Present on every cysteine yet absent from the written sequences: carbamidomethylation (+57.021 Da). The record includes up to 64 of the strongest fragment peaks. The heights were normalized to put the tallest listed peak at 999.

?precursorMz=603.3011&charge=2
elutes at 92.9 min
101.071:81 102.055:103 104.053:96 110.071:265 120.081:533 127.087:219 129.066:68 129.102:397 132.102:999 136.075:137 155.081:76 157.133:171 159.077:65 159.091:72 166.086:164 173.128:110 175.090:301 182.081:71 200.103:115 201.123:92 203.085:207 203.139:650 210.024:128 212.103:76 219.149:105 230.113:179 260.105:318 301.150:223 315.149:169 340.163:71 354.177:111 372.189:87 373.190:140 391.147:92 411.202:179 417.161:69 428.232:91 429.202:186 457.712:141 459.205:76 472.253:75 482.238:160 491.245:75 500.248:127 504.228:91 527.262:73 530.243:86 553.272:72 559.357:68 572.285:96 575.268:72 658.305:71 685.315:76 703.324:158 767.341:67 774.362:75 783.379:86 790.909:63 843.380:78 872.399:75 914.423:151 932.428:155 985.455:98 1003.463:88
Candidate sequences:
1) AMGMLAGAATGAAL, 0.90
Modifications: none
Chemical formula: C50H88N14O16S2
Theoretical neutral mass: 1204.5944 Da
Explained intensity: 45%
Cleavages seen: 10 of 13
Organism: Homo sapiens
Observed mass: 1204.588 Da
Order not shown by the fragments: A1-M2, G7-A8, T10-G11
Fragment assignments:
104.053 → Imm-M
132.102 → y1
175.090 → a2
200.103 → int. AGA
203.085 → b2
203.139 → y2
212.103 → int. ATG-H2O
230.113 → int. ATG
260.105 → b3
301.150 → int. GAAT
373.190 → int. GMLA
391.147 → b4
504.228 → b5
575.268 → b6
685.315 → b8-H2O
703.324 → b8
774.362 → b9
914.423 → b11-H2O
932.428 → b11
985.455 → b12-H2O
1003.463 → b12

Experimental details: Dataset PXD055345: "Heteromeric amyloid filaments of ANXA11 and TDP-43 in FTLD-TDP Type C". Species sampled: Homo sapiens. Sarkosyl-insoluble filaments, HFIP disassembly, urea, reduction/alkylation, chymotrypsin digestion, STAGE-tip fractionation (5-60% MeCN), nanoLC C18, Q Exactive Plus, DDA top15. Recorded for this sample: material: prefrontal cortex, sarkosyl-insoluble filament extract; clinical group: FTLD-TDP type C; extract: sarkosyl-insoluble, chymotrypsin digest; fraction: 1. Protease for the digest: chymotrypsin. Data were collected with HCD fragmentation on Q Exactive Plus.